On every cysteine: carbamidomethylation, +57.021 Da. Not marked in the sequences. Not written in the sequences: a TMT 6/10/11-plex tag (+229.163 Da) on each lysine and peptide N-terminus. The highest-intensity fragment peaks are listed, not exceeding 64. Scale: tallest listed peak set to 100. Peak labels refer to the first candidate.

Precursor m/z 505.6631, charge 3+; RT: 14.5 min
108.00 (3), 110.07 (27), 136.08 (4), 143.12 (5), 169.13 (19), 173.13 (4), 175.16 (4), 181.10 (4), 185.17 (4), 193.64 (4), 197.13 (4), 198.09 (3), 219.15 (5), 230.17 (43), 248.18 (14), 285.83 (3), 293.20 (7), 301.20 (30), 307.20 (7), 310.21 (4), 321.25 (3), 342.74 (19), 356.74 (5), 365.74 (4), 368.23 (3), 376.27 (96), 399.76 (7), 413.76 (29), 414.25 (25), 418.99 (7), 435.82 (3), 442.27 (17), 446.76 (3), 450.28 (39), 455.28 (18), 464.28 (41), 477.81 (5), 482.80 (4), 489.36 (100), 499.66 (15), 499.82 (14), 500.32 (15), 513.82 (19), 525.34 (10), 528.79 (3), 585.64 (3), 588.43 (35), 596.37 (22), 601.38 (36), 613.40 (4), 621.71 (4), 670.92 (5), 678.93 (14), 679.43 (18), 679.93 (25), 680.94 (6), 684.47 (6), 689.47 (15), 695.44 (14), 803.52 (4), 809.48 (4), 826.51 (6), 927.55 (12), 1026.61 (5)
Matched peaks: y1 376.27, y2 489.36, y3 588.43, y4 689.47, y5 803.52, b1^2 193.64, b4 613.40, b4^2 307.20, b5^2 356.74, b6 826.51, b6^2 413.76, b7 927.55, b7^2 464.28, b8 1026.61, b8^2 513.82, b3-NH3 525.34, b4-NH3 596.37, b5-NH3 695.44, b6-NH3 809.48, b7-H2O^2 455.28, precursor-H2O^3 499.66, whole tag 230.17
Likeliest peptide: RVGAVNTVIK, high, 99%
Modifications: only the fixed ones
Elemental formula: C62[13C]8H125N17[15N]2O17
Calculated monoisotopic mass: 1513.9710 Da
Precursor mass error: -2.3 ppm
Bond coverage: 7 of 9
Protein: Shikimate dehydrogenase (NADP(+)) (aroE, A0A3T1CF19)
Location: 83-92

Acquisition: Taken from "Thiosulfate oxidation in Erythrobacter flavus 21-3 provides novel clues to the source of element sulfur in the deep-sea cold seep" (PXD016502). The analysed material came from Qipengyuania flava. The protease used was trypsin. Run on Q Exactive Plus, fragmented with HCD.